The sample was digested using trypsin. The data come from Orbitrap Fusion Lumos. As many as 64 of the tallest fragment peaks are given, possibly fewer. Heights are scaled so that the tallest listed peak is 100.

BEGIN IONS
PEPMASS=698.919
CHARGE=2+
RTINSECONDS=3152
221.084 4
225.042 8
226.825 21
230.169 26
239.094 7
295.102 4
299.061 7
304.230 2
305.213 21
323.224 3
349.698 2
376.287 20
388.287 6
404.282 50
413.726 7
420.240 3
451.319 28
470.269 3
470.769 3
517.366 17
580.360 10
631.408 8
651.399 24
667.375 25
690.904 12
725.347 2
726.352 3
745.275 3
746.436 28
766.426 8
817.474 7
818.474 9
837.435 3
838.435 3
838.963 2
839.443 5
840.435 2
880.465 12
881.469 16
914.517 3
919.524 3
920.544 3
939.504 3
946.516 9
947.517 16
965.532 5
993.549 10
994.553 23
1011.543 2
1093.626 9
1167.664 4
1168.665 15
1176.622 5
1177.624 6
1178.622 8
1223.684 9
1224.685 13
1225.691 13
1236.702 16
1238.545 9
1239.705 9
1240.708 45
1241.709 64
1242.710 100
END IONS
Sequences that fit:
- [TMTpro]-VLNDAEK[TMTpro], probability 0.99
Modified residues: a TMTpro tag on the N-terminus and a TMTpro tag on K7 | Theoretical neutral mass: 1395.8219 Da | Share of listed intensity explained: 30% | Bonds covered: 6 of 6 | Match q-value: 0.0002 | Measured neutral mass: 1395.823 Da
Annotated peaks:
b1: 404.282
y1: 451.319
b4: 746.436
y3: 651.399
cleaved tag: 305.213
a1: 376.287
b2: 517.366
y5: 880.465
y2: 580.360
y6: 993.549
b6: 946.516
b3: 631.408
y4: 766.426
b5: 817.474